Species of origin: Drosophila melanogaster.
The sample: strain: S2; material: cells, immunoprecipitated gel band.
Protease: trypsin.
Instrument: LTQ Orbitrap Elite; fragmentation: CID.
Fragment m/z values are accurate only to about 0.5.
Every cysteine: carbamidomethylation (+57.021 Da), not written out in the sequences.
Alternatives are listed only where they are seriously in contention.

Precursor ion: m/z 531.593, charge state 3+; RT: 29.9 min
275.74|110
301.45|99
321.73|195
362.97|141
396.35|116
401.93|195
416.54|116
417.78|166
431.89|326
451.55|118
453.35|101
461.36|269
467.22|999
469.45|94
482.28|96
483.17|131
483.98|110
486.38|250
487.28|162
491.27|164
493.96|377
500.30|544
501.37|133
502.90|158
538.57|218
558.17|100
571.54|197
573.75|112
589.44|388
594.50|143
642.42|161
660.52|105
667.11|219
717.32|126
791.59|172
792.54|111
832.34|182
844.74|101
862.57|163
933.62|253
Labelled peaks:
ion	m/z
y4	461.36
y6	589.44
y7	660.52
y9++	401.93
b8	791.59
b8++	396.35
b9	862.57
b9++	431.89
b10	933.62
b10++	467.22
b11++	502.90
b12++	538.57
y7-H2O	642.42
y15-H2O++	667.11
b11-H2O++	493.96
b8 isotope	792.54
Ranked matches:
- LESM(ox)TGVGAAAAGTGQR | 90%
Modified residues: oxidation on M4
Monoisotopic mass: 1591.7624 Da
Intensity explained: 53%
Species: Drosophila melanogaster